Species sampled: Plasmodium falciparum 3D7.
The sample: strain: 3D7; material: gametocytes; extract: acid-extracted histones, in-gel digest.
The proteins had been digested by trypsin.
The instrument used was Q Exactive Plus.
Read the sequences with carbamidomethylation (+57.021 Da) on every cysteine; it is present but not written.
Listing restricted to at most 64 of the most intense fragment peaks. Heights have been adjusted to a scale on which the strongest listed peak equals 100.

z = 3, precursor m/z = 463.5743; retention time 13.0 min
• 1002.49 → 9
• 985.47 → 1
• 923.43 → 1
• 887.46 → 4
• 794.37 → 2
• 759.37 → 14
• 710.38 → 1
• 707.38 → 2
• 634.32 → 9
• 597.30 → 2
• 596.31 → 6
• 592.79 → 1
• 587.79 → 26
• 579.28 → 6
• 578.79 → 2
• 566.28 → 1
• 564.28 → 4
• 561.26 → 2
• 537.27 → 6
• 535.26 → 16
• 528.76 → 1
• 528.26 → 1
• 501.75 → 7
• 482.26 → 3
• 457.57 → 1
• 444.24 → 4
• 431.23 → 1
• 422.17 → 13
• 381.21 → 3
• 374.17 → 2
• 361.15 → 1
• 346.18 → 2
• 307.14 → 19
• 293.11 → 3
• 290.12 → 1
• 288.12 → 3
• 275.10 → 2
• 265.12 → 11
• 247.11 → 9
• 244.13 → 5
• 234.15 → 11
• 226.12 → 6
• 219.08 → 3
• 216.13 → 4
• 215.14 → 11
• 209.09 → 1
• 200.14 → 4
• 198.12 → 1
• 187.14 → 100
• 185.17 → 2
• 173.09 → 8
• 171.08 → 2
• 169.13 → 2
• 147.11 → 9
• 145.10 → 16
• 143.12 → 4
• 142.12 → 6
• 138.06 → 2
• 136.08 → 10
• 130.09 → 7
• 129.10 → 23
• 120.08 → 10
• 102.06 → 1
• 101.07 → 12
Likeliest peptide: TITADKYNTFSK (prob. 99%)
Modifications: none; Calculated monoisotopic mass: 1387.6983 Da; Precursor error: +2.0 ppm; Matched intensity: 67%; Cleavages seen: 10 of 11; Taxon: Plasmodium falciparum; Neutral mass: 1387.701 Da; Order not shown by the fragments: T1-I2
Marked peaks: a2 = 187.14 | y10(2+) = 587.79 | y1-18 = 129.10 | int(TA-28) = 145.10 | y6 = 759.37 | y2 = 234.15 | b2 = 215.14 | immonium F = 120.08 | immonium Y = 136.08 | y1 = 147.11 | y8 = 1002.49 | int(TA) = 173.09 | y8(2+) = 501.75 | y1-17 = 130.09 | y9(2+) = 537.27 | y5 = 596.31 | y5-17 = 579.28 | int(DK) = 244.13 | y7(2+) = 444.24 | y7 = 887.46 | y2-18 = 216.13 | y3 = 381.21 | int(TAD) = 288.12 | y4 = 482.26 | y10-18(2+) = 578.79 | y8-17 = 985.47 | y9-18(2+) M+1 = 528.76 | y9-18(2+) = 528.26 | precursor-18(3+) = 457.57